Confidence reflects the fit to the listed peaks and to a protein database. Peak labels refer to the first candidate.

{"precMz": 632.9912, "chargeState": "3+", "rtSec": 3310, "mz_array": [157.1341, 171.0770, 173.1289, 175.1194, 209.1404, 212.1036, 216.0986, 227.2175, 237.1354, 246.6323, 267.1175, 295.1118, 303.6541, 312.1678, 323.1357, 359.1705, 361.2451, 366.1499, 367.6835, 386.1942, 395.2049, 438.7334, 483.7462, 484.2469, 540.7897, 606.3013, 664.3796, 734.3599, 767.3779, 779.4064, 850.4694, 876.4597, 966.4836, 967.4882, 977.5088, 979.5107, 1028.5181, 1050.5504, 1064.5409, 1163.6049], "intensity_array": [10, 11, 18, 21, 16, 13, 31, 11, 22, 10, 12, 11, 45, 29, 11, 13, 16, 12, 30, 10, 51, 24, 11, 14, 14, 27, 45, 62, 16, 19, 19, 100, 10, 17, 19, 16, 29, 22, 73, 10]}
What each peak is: y7 876.4597; y9 1064.5409; b7 734.3599; b4 395.2049; b6^2 303.6541; y5 664.3796; b7^2 367.6835; b6 606.3013; y7^2 438.7334; b2 237.1354; y1 175.1194; y8 977.5088; y6 779.4064; a2 209.1404; b7-NH3^2 359.1705; internal PN 212.1036; b5^2 246.6323; y10 1163.6049
Candidate: HVTGPNQVSTPDTFQIR (near certain, 99%)
Mods: none | Molecular formula: C82H129N25O27 | Mass error: +1.5 ppm | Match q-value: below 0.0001 | Protein match: CD166 antigen homolog A (alcama, Q90460) | Residues: 221-237 | Precursor neutral mass: 1895.952 Da
Probable co-eluting peptide: TNAENEFVTIK (2+), giving b2 216.0986; y3 361.2451; y7 850.4694; y8 979.5107; y9 1050.5504

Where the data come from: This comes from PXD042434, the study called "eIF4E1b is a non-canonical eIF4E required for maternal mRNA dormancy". In terms of species, the sample is from Danio rerio. For digestion, trypsin was used. Fragmented using HCD.